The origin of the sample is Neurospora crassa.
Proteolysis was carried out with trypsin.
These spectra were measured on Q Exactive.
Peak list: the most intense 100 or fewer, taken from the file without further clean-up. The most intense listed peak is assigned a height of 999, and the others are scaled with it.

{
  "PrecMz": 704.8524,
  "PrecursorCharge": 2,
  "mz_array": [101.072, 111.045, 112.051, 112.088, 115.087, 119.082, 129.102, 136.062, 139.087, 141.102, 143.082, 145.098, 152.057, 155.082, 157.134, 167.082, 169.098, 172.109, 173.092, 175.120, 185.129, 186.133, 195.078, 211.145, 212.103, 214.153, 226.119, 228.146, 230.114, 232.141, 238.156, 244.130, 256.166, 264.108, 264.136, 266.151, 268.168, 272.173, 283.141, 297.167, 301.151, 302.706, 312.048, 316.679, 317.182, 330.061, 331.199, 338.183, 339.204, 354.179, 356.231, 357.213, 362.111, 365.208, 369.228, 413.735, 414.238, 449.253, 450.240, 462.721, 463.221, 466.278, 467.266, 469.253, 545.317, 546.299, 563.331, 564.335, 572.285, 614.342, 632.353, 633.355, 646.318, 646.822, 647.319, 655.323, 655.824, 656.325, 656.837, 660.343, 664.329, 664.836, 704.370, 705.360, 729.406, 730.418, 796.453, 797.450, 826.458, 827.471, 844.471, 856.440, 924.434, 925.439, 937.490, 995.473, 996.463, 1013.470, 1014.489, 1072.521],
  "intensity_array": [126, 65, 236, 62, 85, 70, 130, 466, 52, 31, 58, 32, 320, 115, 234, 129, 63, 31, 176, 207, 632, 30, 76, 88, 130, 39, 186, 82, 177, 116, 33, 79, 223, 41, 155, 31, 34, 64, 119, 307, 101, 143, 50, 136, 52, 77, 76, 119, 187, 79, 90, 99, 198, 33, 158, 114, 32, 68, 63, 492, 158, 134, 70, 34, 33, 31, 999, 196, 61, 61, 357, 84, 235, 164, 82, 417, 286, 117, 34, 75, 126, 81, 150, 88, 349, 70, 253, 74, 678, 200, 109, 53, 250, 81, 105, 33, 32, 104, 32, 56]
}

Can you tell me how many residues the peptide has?
The peptide is 13 residues long.

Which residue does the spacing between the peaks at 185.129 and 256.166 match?
That is a gap of 71.037, so it matches alanine (A) (residue mass 71.037).

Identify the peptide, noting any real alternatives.
LAATQPPS(+79.97)PPPPR [0.99]

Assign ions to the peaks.
imm(Q) (101.072), imm(R-17) (112.088), internal AA-28 (115.087), internal AA (143.082), internal AT-28 (145.098), internal AT-18 (155.082), a2 (157.134), internal AT (173.092), y1 (175.120), b2 (185.129), b2 M+1 (186.133), internal TQ-18 (212.103), internal QP (226.119), internal TQ (230.114), b3-18 (238.156), internal AAT (244.130), b3 (256.166), y2 (272.173), internal ATQ-18 (283.141), internal ATQ (301.151), y6-98^2 (316.679), y6-98^2 M+1 (317.182), b4-18 (339.204), b4 (357.213), internal PPS(+79.97) (362.111), y7-98^2 (365.208), y3 (369.228), y8-98^2 (413.735), y8-98^2 M+1 (414.238), y4-17 (449.253), y8^2 (462.721), y8^2 M+1 (463.221), y4 (466.278), b5-18 (467.266), y5-17 (546.299), y5 (563.331), y5 M+1 (564.335), y6-98 (632.353), y6-98 M+1 (633.355), y7-98 (729.406), y8-98 (826.458), y8 (924.434), y8 M+1 (925.439)